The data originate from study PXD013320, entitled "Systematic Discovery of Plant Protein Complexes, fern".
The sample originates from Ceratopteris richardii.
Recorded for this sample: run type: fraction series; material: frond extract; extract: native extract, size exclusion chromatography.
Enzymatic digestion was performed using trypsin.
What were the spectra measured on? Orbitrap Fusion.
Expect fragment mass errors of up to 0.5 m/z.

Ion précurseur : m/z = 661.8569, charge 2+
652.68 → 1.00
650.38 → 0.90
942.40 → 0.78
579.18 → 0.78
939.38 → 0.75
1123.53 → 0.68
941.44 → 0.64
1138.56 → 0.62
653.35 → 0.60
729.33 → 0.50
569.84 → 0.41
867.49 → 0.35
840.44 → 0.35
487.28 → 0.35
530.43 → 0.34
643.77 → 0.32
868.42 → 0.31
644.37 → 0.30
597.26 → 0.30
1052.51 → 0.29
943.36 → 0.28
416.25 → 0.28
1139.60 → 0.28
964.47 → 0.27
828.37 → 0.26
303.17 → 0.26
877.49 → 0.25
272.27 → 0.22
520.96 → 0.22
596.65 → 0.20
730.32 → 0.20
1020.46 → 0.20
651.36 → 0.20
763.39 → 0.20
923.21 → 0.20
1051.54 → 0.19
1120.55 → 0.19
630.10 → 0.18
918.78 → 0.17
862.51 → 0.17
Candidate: IASSSNLYALGAR (99%)
Formula: C57H95N17O19
Calculated monoisotopic mass: 1321.6990 Da
Share of listed intensity explained: 39%
Cleavages seen: 9 of 12
Protein match: Heterokaryon incompatibility domain-containing protein (KP509_17G057800, A0A8T2SX82)
Protein positions: 244-256
Species: Ceratopteris richardii
Measured neutral mass: 1321.699 Da
Assigned peaks: 272.27: b3, 303.17: y3, 416.25: y4, 487.28: y5, 569.84: y11²⁺, 650.38: y6, 651.36: y6 13C, 652.68: prec-H2O²⁺, 763.39: y7, 877.49: y8, 964.47: y9, 1020.46: b10, 1051.54: y10, 1120.55: y11-H2O or a12, 1138.56: y11, 1139.60: y11 13C